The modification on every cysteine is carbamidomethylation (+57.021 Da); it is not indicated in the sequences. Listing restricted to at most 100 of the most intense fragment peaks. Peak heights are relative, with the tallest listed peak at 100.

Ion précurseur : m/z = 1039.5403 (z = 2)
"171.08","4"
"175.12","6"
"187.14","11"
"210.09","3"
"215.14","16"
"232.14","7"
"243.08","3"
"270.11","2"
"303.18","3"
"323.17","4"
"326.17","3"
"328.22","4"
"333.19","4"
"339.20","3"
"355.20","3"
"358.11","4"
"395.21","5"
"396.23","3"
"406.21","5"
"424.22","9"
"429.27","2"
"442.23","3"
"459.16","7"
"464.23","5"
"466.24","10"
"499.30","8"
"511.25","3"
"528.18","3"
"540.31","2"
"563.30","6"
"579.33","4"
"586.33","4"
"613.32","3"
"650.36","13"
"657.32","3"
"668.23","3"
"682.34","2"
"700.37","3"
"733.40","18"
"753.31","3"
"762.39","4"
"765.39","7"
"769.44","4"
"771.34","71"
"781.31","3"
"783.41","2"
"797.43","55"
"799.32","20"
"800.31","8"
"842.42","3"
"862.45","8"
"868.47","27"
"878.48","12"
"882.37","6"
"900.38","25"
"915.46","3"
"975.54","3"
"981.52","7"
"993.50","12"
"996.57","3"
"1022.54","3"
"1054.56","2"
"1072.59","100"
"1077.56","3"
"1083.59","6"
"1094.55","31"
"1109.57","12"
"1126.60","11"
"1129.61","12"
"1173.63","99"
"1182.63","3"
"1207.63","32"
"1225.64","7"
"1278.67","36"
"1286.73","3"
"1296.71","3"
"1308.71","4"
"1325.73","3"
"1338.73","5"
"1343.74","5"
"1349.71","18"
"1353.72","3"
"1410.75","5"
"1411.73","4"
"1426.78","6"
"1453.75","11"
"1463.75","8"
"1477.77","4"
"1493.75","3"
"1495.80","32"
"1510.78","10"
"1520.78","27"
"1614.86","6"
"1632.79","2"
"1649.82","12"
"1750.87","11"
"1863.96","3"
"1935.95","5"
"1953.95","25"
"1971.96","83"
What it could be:
1) TILTEGNAALTDLDALAYGR: 0.99
Modifications: none | Elemental formula: C90H148N24O32 | Monoisotopic mass: 2077.0691 Da | Precursor mass error: -1.5 ppm | Matched intensity: 25% | Backbone bonds with an ion: 18 of 19 | Protein: tRNA threonylcarbamoyladenosine biosynthesis protein TsaB (tsaB, A0A7H8UG26) | Species: Enterobacter cloacae | Observed mass: 2077.066 Da
Annotation: y1 (175.12), y2 (232.14), y3 (395.21), y4 (466.24), y5 (579.33), y6 (650.36), y7 (765.39), y8 (878.48), y9 (993.50), y10 (1094.55), y11 (1207.63), y12 (1278.67), y13 (1349.71), y14 (1463.75), y15 (1520.78), y16 (1649.82), y17 (1750.87), y18 (1863.96), b2 (215.14), b3 (328.22), b4 (429.27), y16-NH3 (1632.79), b5-H2O (540.31), a2 (187.14)

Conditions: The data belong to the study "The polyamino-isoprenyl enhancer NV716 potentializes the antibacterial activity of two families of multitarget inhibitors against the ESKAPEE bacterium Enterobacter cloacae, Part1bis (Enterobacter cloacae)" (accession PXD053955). Sampled organism(s): Enterobacter cloacae. The sample: strain: ATCC 23355; material: cell lysate; extract: streptavidin enrichment of click-labelled proteins. The digestion used trypsin. Instrument for these spectra: Q Exactive Plus. Fragment peaks have been charge-reduced to 1+ wherever their charge could be determined.